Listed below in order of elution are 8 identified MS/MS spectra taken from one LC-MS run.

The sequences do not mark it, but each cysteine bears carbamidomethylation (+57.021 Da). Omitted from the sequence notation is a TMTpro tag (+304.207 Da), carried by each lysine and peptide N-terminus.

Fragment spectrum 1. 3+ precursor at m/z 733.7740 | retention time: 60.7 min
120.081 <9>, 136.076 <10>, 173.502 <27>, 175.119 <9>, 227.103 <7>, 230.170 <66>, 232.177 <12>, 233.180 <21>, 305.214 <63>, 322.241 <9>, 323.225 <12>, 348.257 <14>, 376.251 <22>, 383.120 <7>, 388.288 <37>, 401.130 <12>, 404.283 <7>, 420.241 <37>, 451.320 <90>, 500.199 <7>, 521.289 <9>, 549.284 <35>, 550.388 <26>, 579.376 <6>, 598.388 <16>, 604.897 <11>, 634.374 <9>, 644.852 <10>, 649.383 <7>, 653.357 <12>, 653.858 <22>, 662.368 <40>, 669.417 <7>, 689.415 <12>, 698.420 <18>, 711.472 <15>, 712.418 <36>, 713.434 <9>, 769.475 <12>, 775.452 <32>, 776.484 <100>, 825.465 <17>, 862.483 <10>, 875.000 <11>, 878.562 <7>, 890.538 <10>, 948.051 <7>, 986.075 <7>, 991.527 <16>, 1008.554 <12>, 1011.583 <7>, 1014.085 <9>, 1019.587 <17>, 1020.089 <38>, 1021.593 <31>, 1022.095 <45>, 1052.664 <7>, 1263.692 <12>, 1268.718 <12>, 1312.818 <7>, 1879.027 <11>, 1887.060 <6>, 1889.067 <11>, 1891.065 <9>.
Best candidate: DELLSEKPEVK, high, 99%
Modifications: only the fixed ones
Error: +1.0 ppm
Intensity explained: 47%
Backbone bonds with an ion: 9 of 10
Peak labels:
451.320 → y1 +K
550.388 → y2 +V
776.484 → y4 +PE
604.897 → y5^2 +K
669.417 → y6^2 +E
769.475 → y8^2 +LS
890.538 → y10^2 +EL
420.241 → b1 +D
549.284 → b2 +E
662.368 → b3 +L
775.452 → b4 +L
862.483 → b5 +S
991.527 → b6 +E
712.418 → b7^2 +K
825.465 → b9^2 +PE
875.000 → b10^2 +V
521.289 → a2
634.374 → a3
227.103 → int(PE)
649.383 → int(SEK)
305.214 → whole tag

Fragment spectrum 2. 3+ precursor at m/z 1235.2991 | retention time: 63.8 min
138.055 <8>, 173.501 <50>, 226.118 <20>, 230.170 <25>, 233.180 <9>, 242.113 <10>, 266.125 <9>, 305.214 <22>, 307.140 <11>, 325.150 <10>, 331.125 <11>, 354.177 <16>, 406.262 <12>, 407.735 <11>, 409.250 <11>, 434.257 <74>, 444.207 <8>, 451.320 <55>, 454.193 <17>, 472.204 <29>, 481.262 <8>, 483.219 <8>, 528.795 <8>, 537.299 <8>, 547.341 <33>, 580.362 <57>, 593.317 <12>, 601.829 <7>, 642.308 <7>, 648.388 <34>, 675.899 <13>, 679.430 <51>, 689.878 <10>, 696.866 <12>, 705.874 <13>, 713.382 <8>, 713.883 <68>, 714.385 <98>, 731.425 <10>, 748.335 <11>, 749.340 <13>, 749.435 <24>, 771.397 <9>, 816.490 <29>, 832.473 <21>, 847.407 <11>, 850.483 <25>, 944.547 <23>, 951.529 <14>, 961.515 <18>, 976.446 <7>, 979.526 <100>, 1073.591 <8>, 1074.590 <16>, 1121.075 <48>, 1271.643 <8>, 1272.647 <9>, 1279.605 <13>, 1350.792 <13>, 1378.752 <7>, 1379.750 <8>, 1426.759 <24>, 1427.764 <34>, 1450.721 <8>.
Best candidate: EITTTEPGSTEIGVSDQLDPQQEGAHVEK, high, 99%
Modifications: only the fixed ones
Error: +0.9 ppm
Intensity explained: 70%
Backbone bonds with an ion: 15 of 28
Protein: Golgi brefeldin A resistant guanine nucleotide exchange factor 1 (Gbf1, F1M8X9)
Peak labels:
451.320 → y1 +K
580.362 → y2 +E
679.430 → y3 +V
816.490 → y4 +H
944.547 → y6 +GA
1073.591 → y7 +E
537.299 → y7^2
1426.759 → y10 +PQQ
713.883 → y10^2
771.397 → y11^2 +D
434.257 → b1 +E
547.341 → b2 +I
648.388 → b3 +T
749.435 → b4 +T
850.483 → b5 +T
979.526 → b6 +E
1450.721 → b11
731.425 → b4-18
832.473 → b5-18
961.515 → b6-18
406.262 → a1
951.529 → a6
226.118 → int(PQ)
242.113 → int(PGS)
266.125 → int(GAH)
331.125 → int(SDQ)
354.177 → int(PQQ)
444.207 → int(SDQL)
472.204 → int(DQLD)
483.219 → int(PQQE)
305.214 → whole tag
714.385 → y10^2+i
1427.764 → y10+i

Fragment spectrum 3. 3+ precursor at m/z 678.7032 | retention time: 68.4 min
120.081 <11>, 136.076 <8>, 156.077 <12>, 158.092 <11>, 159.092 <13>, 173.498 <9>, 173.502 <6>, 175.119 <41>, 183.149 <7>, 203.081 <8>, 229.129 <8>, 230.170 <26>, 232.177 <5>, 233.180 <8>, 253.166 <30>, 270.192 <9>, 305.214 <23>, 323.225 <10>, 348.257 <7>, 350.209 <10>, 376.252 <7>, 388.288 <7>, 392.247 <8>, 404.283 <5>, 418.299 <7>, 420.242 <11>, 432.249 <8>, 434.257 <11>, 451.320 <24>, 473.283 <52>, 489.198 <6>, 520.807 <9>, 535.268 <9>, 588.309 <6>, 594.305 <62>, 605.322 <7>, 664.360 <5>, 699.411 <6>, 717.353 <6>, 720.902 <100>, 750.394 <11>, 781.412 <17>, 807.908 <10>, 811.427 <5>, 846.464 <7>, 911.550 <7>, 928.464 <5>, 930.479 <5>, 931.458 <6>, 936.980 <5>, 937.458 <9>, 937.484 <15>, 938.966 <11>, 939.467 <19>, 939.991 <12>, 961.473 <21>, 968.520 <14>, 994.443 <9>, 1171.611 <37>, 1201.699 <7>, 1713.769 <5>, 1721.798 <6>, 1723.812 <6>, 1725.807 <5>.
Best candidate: SSDIRPLPFEDLNAR, high, 99%
Modifications: only the fixed ones
Error: +0.6 ppm
Intensity explained: 50%
Backbone bonds with an ion: 9 of 14
Protein: Sprouty-related protein with EVH-1 domain 1 (Spred1, A6HP93)
Peak labels:
175.119 → y1 +R
473.283 → y4 +LNA
588.309 → y5 +D
717.353 → y6 +E
961.473 → y8 +PF
1171.611 → y10 +PL
664.360 → y11^2 +R
720.902 → y12^2 +I
392.247 → b1 +S
594.305 → b3 +SD
432.249 → b5^2 +IR
781.412 → b11^2
158.092 → y1-17
229.129 → y2-17
846.464 → b5-17
270.192 → int(IR)
489.198 → int(PFED)
120.081 → imm F
305.214 → whole tag

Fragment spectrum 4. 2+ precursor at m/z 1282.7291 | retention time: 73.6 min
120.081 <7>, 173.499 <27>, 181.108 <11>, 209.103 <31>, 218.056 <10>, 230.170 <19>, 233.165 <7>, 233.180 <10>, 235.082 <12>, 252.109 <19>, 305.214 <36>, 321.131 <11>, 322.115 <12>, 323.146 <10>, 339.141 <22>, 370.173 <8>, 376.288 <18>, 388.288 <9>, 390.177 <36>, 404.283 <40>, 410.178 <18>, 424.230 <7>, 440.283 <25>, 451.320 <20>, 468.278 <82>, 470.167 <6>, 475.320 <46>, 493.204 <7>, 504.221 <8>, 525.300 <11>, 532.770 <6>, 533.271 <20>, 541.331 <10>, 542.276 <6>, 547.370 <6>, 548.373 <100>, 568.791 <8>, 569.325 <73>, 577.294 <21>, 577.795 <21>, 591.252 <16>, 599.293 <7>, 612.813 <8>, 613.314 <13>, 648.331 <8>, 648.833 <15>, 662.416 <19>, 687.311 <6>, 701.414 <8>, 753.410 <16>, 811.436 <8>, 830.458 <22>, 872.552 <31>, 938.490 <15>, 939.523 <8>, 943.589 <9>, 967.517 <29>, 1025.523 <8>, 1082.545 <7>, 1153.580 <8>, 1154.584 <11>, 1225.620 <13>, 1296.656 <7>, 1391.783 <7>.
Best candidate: VAPEEHPTLLTEAPLNPK, high, 99%
Modifications: only the fixed ones
Error: -2.7 ppm
Intensity explained: 36%
Backbone bonds with an ion: 11 of 17
Peak labels:
451.320 → y1 +K
548.373 → y2 +P
662.416 → y3 +N
872.552 → y5 +PL
943.589 → y6 +A
404.283 → b1 +V
475.320 → b2 +A
701.414 → b4 +PE
830.458 → b5 +E
967.517 → b6 +H
1391.783 → b10
811.436 → b12^2 +TE
376.288 → a1
939.523 → a6
493.204 → int(PEEH)
305.214 → whole tag
Another precursor seems to contribute: YTPSGQSGAAASESLFISNHAY (2+, m/z 1281.62): y3 390.177, y4 504.221, b2 569.325, y5 591.252, b4 753.410, b6 938.490, b7 1025.523, b8 1082.545, b9 1153.580

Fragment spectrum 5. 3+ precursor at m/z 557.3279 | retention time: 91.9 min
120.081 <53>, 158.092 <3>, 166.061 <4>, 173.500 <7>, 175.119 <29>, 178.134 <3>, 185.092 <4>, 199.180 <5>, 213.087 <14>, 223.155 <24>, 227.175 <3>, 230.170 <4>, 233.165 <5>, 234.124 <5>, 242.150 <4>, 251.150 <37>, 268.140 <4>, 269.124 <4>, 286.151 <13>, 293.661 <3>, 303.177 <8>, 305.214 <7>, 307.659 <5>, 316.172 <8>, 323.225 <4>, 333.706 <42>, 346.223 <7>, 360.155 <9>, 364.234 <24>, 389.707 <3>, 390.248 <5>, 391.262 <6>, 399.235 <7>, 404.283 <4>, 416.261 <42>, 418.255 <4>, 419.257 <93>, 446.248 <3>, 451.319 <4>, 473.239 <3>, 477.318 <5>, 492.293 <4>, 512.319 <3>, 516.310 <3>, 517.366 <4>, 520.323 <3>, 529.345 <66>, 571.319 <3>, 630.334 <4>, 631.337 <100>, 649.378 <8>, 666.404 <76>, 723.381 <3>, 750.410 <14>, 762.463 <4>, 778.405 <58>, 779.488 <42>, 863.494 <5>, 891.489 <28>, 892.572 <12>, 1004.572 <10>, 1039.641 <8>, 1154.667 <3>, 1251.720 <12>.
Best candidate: NPDFLLHIIQR, high, 99%
Modifications: only the fixed ones
Error: -1.0 ppm
Intensity explained: 91%
Backbone bonds with an ion: 10 of 10
Peak labels:
175.119 → y1 +R
303.177 → y2 +Q
416.261 → y3 +I
529.345 → y4 +I
666.404 → y5 +H
333.706 → y5^2
779.488 → y6 +L
390.248 → y6^2
892.572 → y7 +L
1039.641 → y8 +F
520.323 → y8^2
1154.667 → y9 +D
1251.720 → y10 +P
419.257 → b1 +N
516.310 → b2 +P
631.337 → b3 +D
778.405 → b4 +F
891.489 → b5 +L
1004.572 → b6 +L
571.319 → b7^2 +H
158.092 → y1-17
286.151 → y2-17
399.235 → y3-17
512.319 → y4-17
649.378 → y5-17
762.463 → y6-17
391.262 → a1
750.410 → a4
863.494 → a5
185.092 → int(PD-28)
199.180 → int(LL-28)
213.087 → int(PD)
223.155 → int(LH-28)
227.175 → int(LL)
242.150 → int(IQ)
251.150 → int(LH)
360.155 → int(PDF)
364.234 → int(LLH)
473.239 → int(PDFL)
477.318 → int(LLHI)
492.293 → int(HIIQ)
723.381 → int(PDFLLH)
120.081 → imm F
305.214 → whole tag

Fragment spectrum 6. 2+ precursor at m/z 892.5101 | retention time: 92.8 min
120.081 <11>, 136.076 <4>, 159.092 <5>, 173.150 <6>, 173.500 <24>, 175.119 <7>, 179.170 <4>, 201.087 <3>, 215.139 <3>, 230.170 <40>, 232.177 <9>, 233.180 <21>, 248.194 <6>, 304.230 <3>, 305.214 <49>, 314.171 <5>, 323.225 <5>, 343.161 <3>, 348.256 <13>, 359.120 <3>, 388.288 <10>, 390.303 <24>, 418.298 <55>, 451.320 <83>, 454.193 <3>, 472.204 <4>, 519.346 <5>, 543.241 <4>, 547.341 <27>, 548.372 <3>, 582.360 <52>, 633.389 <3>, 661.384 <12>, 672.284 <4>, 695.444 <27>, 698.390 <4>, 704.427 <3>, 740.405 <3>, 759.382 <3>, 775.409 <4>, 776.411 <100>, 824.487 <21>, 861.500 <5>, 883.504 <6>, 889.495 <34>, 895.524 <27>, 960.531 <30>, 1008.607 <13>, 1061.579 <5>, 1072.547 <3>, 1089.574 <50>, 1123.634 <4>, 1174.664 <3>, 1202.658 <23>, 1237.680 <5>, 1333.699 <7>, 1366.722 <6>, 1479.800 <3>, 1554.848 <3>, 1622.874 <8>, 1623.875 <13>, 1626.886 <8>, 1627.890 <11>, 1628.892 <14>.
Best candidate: LENDIAEIMK, high, 99%
Modifications: only the fixed ones
Error: +0.5 ppm
Intensity explained: 73%
Backbone bonds with an ion: 9 of 9
Peak labels:
451.320 → y1 +K
582.360 → y2 +M
695.444 → y3 +I
824.487 → y4 +E
895.524 → y5 +A
1008.607 → y6 +I
1123.634 → y7 +D
1237.680 → y8 +N
1366.722 → y9 +E
418.298 → b1 +L
547.341 → b2 +E
661.384 → b3 +N
776.411 → b4 +D
889.495 → b5 +I
960.531 → b6 +A
1089.574 → b7 +E
1202.658 → b8 +I
1333.699 → b9 +M
759.382 → b4-17
1072.547 → b7-17
390.303 → a1
519.346 → a2
633.389 → a3
861.500 → a5
1061.579 → a7
1174.664 → a8
883.504 → prec-18^2
201.087 → int(AE)
314.171 → int(IAE)
343.161 → int(NDI)
359.120 → int(END)
472.204 → int(ENDI)
305.214 → whole tag

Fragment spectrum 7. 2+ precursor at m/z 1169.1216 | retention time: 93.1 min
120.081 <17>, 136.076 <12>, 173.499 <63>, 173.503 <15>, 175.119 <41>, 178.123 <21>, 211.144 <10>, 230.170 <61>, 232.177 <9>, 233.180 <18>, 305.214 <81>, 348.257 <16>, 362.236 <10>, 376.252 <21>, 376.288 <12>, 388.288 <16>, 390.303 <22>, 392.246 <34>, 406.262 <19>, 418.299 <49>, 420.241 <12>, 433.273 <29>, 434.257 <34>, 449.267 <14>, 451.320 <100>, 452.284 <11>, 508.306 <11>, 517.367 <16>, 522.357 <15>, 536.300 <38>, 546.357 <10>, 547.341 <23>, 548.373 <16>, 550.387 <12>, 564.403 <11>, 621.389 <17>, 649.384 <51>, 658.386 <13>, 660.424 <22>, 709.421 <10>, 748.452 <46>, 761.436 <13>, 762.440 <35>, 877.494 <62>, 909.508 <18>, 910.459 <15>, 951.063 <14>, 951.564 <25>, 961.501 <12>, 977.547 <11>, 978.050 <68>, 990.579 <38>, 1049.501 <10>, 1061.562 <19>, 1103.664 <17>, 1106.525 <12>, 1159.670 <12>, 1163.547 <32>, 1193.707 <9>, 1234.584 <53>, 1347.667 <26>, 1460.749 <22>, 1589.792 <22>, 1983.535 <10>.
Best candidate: SGSIVELLAGGGSSCSPVLSR, high, 99%
Modifications: only the fixed ones
Error: -1.9 ppm
Intensity explained: 40%
Backbone bonds with an ion: 13 of 20
Protein: Huntingtin (Htt, P51111)
Peak labels:
175.119 → y1 +R
658.386 → y6
1049.501 → y10
1106.525 → y11 +G
1163.547 → y12 +G
1234.584 → y13 +A
1347.667 → y14 +L
1460.749 → y15 +L
1589.792 → y16 +E
392.246 → b1 +S
449.267 → b2 +G
536.300 → b3 +S
649.384 → b4 +I
748.452 → b5 +V
877.494 → b6 +E
990.579 → b7 +L
1103.664 → b8 +L
508.306 → a3
621.389 → a4
305.214 → whole tag

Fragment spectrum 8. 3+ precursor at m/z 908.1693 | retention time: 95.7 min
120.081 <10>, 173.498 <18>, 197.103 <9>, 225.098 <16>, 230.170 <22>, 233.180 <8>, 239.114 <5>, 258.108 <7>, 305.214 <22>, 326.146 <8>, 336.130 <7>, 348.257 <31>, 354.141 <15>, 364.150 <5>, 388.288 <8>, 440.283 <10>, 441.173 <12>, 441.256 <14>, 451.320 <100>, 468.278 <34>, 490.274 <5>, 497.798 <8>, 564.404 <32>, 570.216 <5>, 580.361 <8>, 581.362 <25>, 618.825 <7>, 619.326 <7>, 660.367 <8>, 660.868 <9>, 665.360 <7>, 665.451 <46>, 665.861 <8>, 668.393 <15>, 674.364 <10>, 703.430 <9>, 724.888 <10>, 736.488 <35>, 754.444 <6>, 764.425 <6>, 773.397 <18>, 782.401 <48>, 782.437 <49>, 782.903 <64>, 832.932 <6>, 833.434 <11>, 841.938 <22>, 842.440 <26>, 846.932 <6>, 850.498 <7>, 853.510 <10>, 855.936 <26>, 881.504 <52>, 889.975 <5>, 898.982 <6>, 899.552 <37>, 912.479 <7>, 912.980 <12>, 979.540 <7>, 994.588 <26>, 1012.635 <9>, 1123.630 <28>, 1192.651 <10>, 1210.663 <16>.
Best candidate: YLSNVIESHTDFIYATIK, high, 99%
Modifications: only the fixed ones
Error: -0.5 ppm
Intensity explained: 77%
Backbone bonds with an ion: 17 of 17
Protein: Isoleucine--tRNA ligase, cytoplasmic (Iars1, F1LS86)
Peak labels:
451.320 → y1 +K
564.404 → y2 +I
665.451 → y3 +T
736.488 → y4 +A
899.552 → y5 +Y
1012.635 → y6 +I
580.361 → y7^2 +F
468.278 → b1 +Y
581.362 → b2 +L
668.393 → b3 +S
782.437 → b4 +N
881.504 → b5 +V
994.588 → b6 +I
1123.630 → b7 +E
1210.663 → b8 +S
674.364 → b9^2 +H
724.888 → b10^2 +T
782.401 → b11^2 +D
855.936 → b12^2 +F
912.479 → b13^2 +I
912.980 → y13-17^2
764.425 → b4-18
1192.651 → b8-18
665.360 → b9-18^2
773.397 → b11-18^2
846.932 → b12-18^2
440.283 → a1
754.444 → a4
853.510 → a5
197.103 → int(SH-28)
225.098 → int(SH)
239.114 → int(HT)
326.146 → int(SHT)
336.130 → int(ESH-18)
354.141 → int(ESH)
364.150 → int(TDF)
441.173 → int(SHTD)
120.081 → imm F
305.214 → whole tag
665.861 → b9-18^2+i
782.903 → b11^2+i

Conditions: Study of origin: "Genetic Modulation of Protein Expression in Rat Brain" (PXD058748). This one is from Rattus norvegicus. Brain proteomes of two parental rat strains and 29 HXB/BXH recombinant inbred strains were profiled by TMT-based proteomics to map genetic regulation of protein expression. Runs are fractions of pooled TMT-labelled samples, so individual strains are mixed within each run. Sample details: material: whole brain. The peptides result from digestion with trypsin. MS2 spectra: HCD, acquired on Orbitrap Fusion.